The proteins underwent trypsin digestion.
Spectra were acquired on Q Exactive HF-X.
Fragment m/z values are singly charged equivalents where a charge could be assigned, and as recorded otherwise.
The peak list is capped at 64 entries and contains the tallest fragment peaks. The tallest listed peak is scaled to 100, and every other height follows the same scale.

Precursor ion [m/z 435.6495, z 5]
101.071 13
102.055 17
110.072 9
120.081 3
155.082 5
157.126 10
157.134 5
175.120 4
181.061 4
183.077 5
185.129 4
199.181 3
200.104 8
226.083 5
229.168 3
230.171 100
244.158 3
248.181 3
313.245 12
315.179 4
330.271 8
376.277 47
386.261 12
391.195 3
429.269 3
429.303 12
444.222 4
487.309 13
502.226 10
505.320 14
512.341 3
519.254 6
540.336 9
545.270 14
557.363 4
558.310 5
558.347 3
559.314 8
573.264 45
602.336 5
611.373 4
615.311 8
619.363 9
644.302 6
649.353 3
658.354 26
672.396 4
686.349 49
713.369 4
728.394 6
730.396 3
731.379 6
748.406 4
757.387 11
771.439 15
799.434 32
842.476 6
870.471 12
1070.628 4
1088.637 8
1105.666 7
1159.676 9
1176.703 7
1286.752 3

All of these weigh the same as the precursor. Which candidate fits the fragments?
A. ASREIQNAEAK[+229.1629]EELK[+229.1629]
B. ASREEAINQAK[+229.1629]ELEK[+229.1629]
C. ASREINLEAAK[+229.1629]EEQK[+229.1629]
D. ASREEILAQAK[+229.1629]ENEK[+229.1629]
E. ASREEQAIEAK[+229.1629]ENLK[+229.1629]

ASREEILAQAK[+229.1629]ENEK[+229.1629], labeled D. Match counts for b and y ions: 3 for A, 7 for B, 4 for C, 12 for D and 4 for E.

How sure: firm
Identified fragments:
m/z 376.277: y_1+ +K[+229.1629]
m/z 505.320: y_2+ +E
m/z 619.363: y_3+ +N
m/z 748.406: y_4+ +E
m/z 1105.666: y_5+ +K[+229.1629]
m/z 1176.703: y_6+ +A
m/z 315.179: b_3+ +ASR
m/z 444.222: b_4+ +E
m/z 573.264: b_5+ +E
m/z 686.349: b_6+ +I
m/z 799.434: b_7+ +L
m/z 870.471: b_8+ +A
m/z 487.309: y_2-H2O+
m/z 244.158: y_2-H2O++
m/z 602.336: y_3-NH3+
m/z 730.396: y_4-H2O+
m/z 731.379: y_4-NH3+
m/z 1088.637: y_5-NH3+
m/z 1159.676: y_6-NH3+
m/z 1286.752: y_7-H2O+
m/z 545.270: a_5+
m/z 658.354: a_6+
m/z 771.439: a_7+
m/z 842.476: a_8+
m/z 157.134: LA-CO internal
m/z 185.129: LA internal
m/z 200.104: AQ internal
m/z 429.303: AK[+229.1629] internal
m/z 502.226: SREE internal
m/z 540.336: AK[+229.1629]E-H2O internal
m/z 557.363: QAK[+229.1629] internal
m/z 558.347: AK[+229.1629]E internal
m/z 101.071: imm Q
m/z 102.055: imm E
m/z 230.171: cleaved tag